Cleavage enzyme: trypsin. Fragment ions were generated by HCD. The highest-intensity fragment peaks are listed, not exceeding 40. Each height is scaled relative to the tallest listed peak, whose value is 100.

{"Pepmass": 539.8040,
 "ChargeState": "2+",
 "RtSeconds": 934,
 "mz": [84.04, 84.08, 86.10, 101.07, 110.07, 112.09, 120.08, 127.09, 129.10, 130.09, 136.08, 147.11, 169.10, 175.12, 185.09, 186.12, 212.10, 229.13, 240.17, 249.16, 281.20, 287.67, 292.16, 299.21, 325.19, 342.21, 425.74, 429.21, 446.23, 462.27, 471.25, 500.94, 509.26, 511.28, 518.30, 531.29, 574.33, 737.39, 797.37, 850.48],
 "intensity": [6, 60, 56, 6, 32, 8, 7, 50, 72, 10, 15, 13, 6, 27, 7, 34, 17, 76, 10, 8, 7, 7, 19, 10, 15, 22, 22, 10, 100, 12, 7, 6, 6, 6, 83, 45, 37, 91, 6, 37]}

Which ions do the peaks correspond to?
175.12,y1
446.23,y4
574.33,y5
287.67,y5^2+
737.39,y6
850.48,y7
425.74,y7^2+
229.13,b2
342.21,b3
429.21,y4-NH3
212.10,b2-NH3
325.19,b3-NH3
531.29,precursor-NH3^2+
185.09,internal PS
292.16,internal YK
84.08,imm(K-NH3)
86.10,imm(L/I)
112.09,imm(R-NH3)
136.08,imm(Y)

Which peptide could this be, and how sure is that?
* [Carbamyl]-GKIYKPSSR | very strong

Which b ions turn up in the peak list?
b2 and b3.

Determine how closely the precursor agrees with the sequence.
The expected m/z is 539.8038, making the error +0.3 ppm.

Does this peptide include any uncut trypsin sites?
Yes, 1: after K2.

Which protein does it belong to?
U2 snRNP-associated SURP motif-containing protein (U2SURP, O15042), residues 155 to 163.